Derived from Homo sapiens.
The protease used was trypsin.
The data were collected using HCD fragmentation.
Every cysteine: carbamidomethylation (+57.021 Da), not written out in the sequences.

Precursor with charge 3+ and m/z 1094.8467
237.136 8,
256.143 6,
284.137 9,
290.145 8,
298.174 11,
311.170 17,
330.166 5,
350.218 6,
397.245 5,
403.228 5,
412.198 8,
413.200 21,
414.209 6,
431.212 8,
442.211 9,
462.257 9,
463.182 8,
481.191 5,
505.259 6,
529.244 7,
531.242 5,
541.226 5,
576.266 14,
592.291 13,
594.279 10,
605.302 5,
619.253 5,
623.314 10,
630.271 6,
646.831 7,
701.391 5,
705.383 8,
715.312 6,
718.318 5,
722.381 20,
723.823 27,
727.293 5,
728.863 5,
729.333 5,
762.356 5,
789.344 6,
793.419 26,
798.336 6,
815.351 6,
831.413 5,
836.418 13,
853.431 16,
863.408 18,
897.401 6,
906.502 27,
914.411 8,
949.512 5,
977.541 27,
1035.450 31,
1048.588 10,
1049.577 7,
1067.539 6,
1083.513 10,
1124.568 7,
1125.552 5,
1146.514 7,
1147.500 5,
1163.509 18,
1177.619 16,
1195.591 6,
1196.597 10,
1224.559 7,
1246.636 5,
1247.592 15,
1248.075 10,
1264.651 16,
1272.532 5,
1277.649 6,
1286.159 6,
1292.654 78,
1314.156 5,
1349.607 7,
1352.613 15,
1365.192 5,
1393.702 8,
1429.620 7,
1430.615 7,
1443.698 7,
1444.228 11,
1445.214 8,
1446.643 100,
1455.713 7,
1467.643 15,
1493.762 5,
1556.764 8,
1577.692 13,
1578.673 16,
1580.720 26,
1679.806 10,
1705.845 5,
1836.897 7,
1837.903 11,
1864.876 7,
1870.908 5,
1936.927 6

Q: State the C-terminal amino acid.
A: Arginine, R.

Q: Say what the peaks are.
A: 290.145 [y2 +DR], 403.228 [y3 +I], 762.356 [y6 +NNM], 863.408 [y7 +T], 1035.450 [y9 +GD], 1163.509 [y10 +Q], 1446.643 [y12 +PW], 723.823 [y12^2+], 1577.692 [y13 +M], 789.344 [y13^2+], 237.136 [b2 +VH], 350.218 [b3 +L], 623.314 [b6 +DSA], 722.381 [b7 +V], 793.419 [b8 +A], 906.502 [b9 +L], 977.541 [b10 +A], 1177.619 [b12 +AE], 1264.651 [b13 +S], 1705.845 [b17], 853.431 [b17^2+], 1836.897 [b18 +M], 1429.620 [y12-NH3], 715.312 [y12-NH3^2+], 605.302 [b6-H2O], 1246.636 [b13-H2O], 256.143 [int(PW-CO)], 284.137 [int(PW)], 311.170 [int(PVN)], 412.198 [int(PWQ)], 413.200 [int(ESPV)], 442.211 [int(PVNM)], 1430.615 [y12-NH3 isotope], 1837.903 [b18 isotope]

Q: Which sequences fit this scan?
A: VHLDSAVALAAESPVNMMPWQGDTNNMIDR (99%)

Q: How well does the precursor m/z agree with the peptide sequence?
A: The deviation from the calculated m/z of 1094.8495 is -2.6 ppm.

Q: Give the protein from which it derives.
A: CLK4-associating serine/arginine rich protein (CLASRP, Q8N2M8), residues 50 to 79.

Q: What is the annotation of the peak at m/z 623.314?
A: The signal at m/z 623.314 is annotated b6: the first 6 residues (VHLDSA), charge 1+.

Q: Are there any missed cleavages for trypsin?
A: No.